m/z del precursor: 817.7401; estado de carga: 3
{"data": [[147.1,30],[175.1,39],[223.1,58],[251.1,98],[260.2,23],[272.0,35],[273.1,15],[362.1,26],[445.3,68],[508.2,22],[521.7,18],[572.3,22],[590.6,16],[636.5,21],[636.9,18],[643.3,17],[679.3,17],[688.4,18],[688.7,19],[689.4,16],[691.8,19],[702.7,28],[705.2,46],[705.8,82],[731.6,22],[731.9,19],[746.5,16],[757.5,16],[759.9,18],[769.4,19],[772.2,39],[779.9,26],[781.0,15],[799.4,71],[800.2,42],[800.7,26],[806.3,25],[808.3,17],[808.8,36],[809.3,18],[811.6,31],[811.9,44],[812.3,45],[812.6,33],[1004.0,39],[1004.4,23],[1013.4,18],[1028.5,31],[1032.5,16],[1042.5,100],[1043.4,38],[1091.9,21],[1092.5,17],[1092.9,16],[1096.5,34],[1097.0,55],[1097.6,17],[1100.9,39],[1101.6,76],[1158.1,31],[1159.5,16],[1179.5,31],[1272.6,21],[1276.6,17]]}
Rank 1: HLEQQEKHLEHPEQQDGQLK
ID confidence: very strong, 99%
Modifications: none
Molecular formula: C104H163N33O36
Theoretical neutral mass: 2450.1938 Da
Precursor error: +1.9 ppm
Intensity explained: 52%
Protein's organism: Homo sapiens
Order not fixed by the main ion series: E3-Q4, Q5-K7, H8-L9, P12-Q14, Q15-D16
Peaks accounted for:
y1	147.1
a2	223.1
b2	251.1
y2	260.2
b3-H2O	362.1
y4	445.3
b4	508.2
y9++	521.7
b9++	572.3
y10++	590.6
b10++	636.9
y6	688.4
b11++	705.8
b18+++	731.6
b19+++	769.4
y19+++	772.2
y13++	779.9
parent-H2O+++	811.9
b16++	1004.0
b8-NH3	1013.4
b17++	1032.5
y9	1042.5
y9 isotope	1043.4
b18++	1097.0
y18++	1100.9
y19++	1158.1
y10	1179.5
b10	1272.6

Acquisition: The specimen is from Homo sapiens. Pilot clinical proteomics study testing whether proteins measured in residual ThinPrep cervical cytology samples (notably MCM3 and EVPL) can discriminate women with no lesion (NILM), ASC-US and low-grade lesion or worse (≥LSIL). These runs are the label-free DDA shotgun analyses of individual patient ThinPrep samples, measured in monthly batches on two Orbitrap instruments; targeted PRM was used for quantification. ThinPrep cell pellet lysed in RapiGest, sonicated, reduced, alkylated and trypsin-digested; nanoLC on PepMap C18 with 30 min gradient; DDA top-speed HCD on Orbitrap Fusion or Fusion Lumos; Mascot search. Sample details: material: cervical cytology cells (ThinPrep liquid-based sample); method: Orbitrap Fusion Lumos, DDA. Enzymatic digestion was performed using trypsin. Fragment m/z values are accurate only to about 0.5.